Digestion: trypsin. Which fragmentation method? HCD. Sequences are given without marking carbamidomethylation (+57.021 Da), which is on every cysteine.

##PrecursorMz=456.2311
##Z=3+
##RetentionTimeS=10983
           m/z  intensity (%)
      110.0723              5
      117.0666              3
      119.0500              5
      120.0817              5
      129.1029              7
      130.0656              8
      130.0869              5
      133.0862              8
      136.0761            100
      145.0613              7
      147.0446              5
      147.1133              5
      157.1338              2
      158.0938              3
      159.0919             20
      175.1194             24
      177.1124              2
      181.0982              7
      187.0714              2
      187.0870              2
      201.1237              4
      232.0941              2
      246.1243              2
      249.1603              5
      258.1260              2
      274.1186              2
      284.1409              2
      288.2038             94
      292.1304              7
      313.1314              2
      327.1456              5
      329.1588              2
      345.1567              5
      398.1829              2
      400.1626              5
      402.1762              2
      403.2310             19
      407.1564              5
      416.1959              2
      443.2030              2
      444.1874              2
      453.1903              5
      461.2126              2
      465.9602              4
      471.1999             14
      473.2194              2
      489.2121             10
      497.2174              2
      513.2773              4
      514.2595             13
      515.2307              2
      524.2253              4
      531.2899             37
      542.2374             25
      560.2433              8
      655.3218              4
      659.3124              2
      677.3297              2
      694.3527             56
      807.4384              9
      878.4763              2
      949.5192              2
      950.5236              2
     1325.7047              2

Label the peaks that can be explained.
175.1194 is y1 | 288.2038 is y2 | 403.2310 is y3 | 531.2899 is y4 | 694.3527 is y5 | 807.4384 is y6 | 878.4763 is y7 | 949.5192 is y8 | 145.0613 is b2 | 232.0941 is b3 | 489.2121 is b5 | 560.2433 is b6 | 158.0938 is y1-NH3 | 513.2773 is y4-H2O | 514.2595 is y4-NH3 | 677.3297 is y5-NH3 | 400.1626 is b4-H2O | 471.1999 is b5-H2O | 542.2374 is b6-H2O | 655.3218 is b7-H2O | 117.0666 is a2 | 461.2126 is a5 | 246.1243 is int SW-CO | 258.1260 is int WA | 274.1186 is int SW | 292.1304 is int YQ | 327.1456 is int SWA-H2O | 329.1588 is int WAA | 345.1567 is int SWA | 402.1762 is int GSWA | 407.1564 is int YQD | 416.1959 is int SWAA | 136.0761 is immonium Y | 159.0919 is immonium W | 950.5236 is y8 M+1

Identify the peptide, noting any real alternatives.
1) SGSWAAIYQDIR (high)

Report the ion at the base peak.
m/z 136.0761 is identified as immonium Y, representing the immonium ion of tyrosine.

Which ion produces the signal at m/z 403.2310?
Assignment for m/z 403.2310: y3, i.e. the last 3 residues (DIR), charge 1+.

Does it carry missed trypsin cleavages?
None present.